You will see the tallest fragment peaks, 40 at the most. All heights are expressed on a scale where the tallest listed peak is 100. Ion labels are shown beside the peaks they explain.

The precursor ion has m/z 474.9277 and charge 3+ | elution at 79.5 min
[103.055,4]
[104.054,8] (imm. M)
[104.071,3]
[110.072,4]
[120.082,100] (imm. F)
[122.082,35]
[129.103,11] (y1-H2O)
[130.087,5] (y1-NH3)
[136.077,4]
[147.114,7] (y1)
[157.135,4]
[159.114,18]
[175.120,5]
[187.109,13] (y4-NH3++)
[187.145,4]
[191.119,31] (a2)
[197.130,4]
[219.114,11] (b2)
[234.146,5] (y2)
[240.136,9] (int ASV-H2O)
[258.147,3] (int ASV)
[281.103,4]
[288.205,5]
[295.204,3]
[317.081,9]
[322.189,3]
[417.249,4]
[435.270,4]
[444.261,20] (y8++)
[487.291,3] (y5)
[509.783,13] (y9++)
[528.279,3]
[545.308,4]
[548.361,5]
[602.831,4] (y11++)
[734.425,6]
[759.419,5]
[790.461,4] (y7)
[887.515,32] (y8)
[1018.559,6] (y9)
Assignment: FASVMPFRPGVSK, 99%
Modifications: none | Bonds covered: 7 of 12 | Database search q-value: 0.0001

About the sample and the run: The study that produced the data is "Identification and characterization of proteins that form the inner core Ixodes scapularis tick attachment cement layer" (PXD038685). Species listed for the study: Ixodes scapularis and Oryctolagus cuniculus. Sample details: extract: urea protein extract, trypsin digest. Peptides were generated by digestion with trypsin. Acquisition instrument: Q Exactive HF.